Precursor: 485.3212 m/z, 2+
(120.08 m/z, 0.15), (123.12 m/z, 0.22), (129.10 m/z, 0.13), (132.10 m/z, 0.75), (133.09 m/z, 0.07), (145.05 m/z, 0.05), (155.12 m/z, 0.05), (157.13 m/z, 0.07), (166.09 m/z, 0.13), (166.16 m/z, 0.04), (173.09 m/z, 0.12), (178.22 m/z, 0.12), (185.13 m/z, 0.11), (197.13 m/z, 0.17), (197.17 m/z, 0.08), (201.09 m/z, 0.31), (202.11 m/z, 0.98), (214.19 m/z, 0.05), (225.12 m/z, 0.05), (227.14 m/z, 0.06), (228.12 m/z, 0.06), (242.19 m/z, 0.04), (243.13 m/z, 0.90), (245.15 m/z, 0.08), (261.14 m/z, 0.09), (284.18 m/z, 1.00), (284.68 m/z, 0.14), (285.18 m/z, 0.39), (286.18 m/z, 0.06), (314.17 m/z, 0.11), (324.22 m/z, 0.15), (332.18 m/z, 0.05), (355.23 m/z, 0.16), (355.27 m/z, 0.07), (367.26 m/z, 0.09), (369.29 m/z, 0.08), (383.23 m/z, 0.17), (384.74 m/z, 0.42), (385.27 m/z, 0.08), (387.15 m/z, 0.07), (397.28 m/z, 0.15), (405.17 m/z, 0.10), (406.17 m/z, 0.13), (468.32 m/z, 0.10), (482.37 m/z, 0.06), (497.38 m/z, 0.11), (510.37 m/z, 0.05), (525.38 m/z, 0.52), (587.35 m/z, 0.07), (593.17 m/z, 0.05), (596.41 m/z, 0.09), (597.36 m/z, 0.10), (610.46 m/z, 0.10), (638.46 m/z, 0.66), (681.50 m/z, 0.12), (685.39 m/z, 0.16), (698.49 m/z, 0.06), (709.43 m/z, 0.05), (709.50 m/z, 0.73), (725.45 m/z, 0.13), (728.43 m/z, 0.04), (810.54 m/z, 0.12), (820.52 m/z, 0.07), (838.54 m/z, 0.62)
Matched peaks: y1 (132.10) | y2 (261.14) | y3 (332.18) | b2 (242.19) | b3 (355.27) | b5 (525.38) | b6 (638.46) | b7 (709.50) | b8 (838.54) | y2-H2O (243.13) | y3-H2O (314.17) | y6-H2O (597.36) | b8-H2O (820.52) | a2 (214.19) | a5 (497.38) | a6 (610.46) | a7 (681.50) | a8 (810.54) | internal GLLA (355.23) | internal LLGL (397.28)
Matches:
1. KLLGLLAEL (prob. 99%)
Modified residues: none
Calculated monoisotopic mass: 968.6270 Da
Error: +0.9 ppm
Matched intensity: 45%
Bond coverage: 6 of 8
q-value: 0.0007
Measured neutral mass: 968.628 Da
Order taken from the database: K1-L2, G4-L5

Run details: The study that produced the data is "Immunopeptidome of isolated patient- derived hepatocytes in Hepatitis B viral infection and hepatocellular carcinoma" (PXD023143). This one is from Homo sapiens. Sample conditions: extract: HLA-I bound peptides (immunoprecipitation). Prep note: protease digestion skipped. Fragmentation was carried out by HCD, with Orbitrap Fusion Lumos as the instrument.